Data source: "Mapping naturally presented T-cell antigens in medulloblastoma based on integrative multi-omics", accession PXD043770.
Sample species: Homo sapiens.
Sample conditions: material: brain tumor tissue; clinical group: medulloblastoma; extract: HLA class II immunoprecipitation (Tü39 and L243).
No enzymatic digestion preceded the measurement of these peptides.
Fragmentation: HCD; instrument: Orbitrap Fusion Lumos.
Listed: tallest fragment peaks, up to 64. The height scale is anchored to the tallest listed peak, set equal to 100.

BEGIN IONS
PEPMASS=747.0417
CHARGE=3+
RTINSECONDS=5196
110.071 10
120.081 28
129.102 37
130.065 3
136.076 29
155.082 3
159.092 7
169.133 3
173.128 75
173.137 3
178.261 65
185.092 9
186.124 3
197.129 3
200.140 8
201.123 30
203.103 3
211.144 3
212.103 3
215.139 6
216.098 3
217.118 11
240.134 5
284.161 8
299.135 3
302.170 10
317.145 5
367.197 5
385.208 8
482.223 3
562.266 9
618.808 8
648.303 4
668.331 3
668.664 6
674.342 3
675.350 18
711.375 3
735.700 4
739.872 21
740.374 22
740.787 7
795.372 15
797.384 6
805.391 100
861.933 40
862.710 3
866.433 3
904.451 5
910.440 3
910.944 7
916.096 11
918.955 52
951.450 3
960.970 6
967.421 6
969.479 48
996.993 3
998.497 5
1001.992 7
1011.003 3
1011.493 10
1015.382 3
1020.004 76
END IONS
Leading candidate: SLTTNIMEILRGDFSSANNR
Chance of being right: 0.99
Modifications: none
Protein: Fibrinogen alpha chain (FGA, P02671)
Taxon: Homo sapiens
Order not shown by the fragments: S1-L2, T4-N5, G12-D13, S15-A17, N18-R20
What each peak is:
| m/z | ion |
|---|---|
| 805.391 | y14++ |
| 1020.004 | y18++ |
| 173.128 | a2+ |
| 918.955 | b17++ |
| 969.479 | y17++ |
| 861.933 | y15++ |
| 201.123 | b2+ |
| 120.081 | imm F |
| 740.374 | y13++ 13C |
| 739.872 | y13++ |
| 675.350 | y12++ |
| 795.372 | y7+ |
| 1011.493 | y18-NH3++ |
| 302.170 | b3+ |
| 562.266 | y10++ |
| 185.092 | int. TT-H2O |
| 284.161 | b3-H2O+ |
| 618.808 | y11++ |
| 385.208 | b4-H2O+ |
| 960.970 | y17-NH3++ |
| 215.139 | int. LT |
| 967.421 | y9+ |
| 317.145 | int. TTN |
| 648.303 | y6+ |
| 910.440 | b17-NH3++ |
| 197.129 | int. LT-H2O |
| 216.098 | int. TN |
| 203.103 | int. TT |
| 299.135 | int. TTN-H2O |
| 1011.003 | y18-H2O++ |